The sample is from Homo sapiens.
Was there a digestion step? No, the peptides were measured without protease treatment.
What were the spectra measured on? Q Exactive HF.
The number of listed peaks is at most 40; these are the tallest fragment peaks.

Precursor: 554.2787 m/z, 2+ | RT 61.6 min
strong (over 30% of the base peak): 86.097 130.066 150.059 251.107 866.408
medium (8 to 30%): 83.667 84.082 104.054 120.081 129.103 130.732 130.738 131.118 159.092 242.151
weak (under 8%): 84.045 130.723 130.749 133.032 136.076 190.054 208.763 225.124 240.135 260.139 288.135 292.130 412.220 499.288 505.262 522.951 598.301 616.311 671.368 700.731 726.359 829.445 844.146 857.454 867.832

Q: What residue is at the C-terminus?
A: M, methionine.

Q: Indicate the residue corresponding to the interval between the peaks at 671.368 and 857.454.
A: It works out to 186.086, which fits tryptophan (W) (residue mass 186.079).

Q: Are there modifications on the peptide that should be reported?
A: No modification to report.

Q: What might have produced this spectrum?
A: IQKEATWTM
P(correct): 0.99
Alternative assignments: none close

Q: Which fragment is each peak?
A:
mz,ion
84.045,imm. E-H2O
84.082,imm. K-NH3
86.097,imm. L/I
104.054,imm. M
150.059,y1
159.092,imm. W
225.124,b2-NH3
242.151,b2
251.107,y2
260.139,internal TW-CO
288.135,internal TW
499.288,b4
671.368,b6
857.454,b7
866.408,y7

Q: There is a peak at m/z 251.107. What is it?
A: m/z 251.107, ion y2, the last 2 residues (TM), charge 1+.

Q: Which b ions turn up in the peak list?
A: b2, b4, b6 and b7.